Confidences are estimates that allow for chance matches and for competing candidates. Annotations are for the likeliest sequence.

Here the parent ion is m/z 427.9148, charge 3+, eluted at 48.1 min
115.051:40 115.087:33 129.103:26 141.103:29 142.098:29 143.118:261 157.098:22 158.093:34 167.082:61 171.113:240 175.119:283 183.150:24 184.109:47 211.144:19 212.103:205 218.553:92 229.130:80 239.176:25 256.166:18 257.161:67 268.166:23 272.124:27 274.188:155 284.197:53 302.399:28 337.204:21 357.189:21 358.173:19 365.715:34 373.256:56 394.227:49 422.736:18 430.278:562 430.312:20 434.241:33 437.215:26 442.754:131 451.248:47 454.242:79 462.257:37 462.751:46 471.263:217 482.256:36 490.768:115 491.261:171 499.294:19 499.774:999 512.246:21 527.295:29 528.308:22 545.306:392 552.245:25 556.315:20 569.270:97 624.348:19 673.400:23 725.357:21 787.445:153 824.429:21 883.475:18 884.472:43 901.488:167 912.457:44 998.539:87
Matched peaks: y8^2 = 499.774; y4 = 430.278; y5 = 545.306; y1 = 175.119; a2 = 143.118; b2 = 171.113; int PN = 212.103; y8-NH3^2 = 491.261; y7 = 901.488; y2 = 274.188; y6 = 787.445; y8-H2O^2 = 490.768; int PNK(gg)D = 569.270; y8 = 998.539; int PNK(gg) = 454.242; y2-NH3 = 257.161; y3 = 373.256; b3 = 284.197; y6^2 = 394.227; y7^2 = 451.248; int PN-CO = 184.109; y1-NH3 = 158.093; y5-H2O = 527.295; int DGV = 272.124; int GV-CO = 129.103; int LP-CO = 183.150; int GLP = 268.166; int GV = 157.098; int NK(gg) = 357.189; int PNK(gg)DGV = 725.357; y9^2 = 556.315; int LP = 211.144; int K(gg)D = 358.173; y7-H2O = 883.475; int GVV = 256.166
Putative peptide: LGLPNK(gg)DGVVR
Chance of being right: 99%
PTMs: a diglycine remnant of ubiquitin on K6
Elemental formula: C55H96N18O17
Theoretical neutral mass: 1280.7201 Da
Error: +1.9 ppm
Intensity explained: 78%
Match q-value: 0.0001
From protein: Tuberin (TSC2, P49815)
Location: 629-639
Organism: Homo sapiens
Residues whose order the peaks leave open: L1-G2

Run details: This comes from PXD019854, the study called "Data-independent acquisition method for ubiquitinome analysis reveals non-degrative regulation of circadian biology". Sample source (organism): Homo sapiens. Experimental condition: strain: U2OS; material: cells; treatment: MG132 (proteasome inhibitor); dose: 10 µM; time: 4 h; medium: DMEM with 10% fetal bovine serum; extract: diGly (K-ε-GG) antibody enrichment; fraction: pool P1. The protein sample was treated with trypsin for digestion. Spectra were acquired by HCD fragmentation; the instrument was Q Exactive.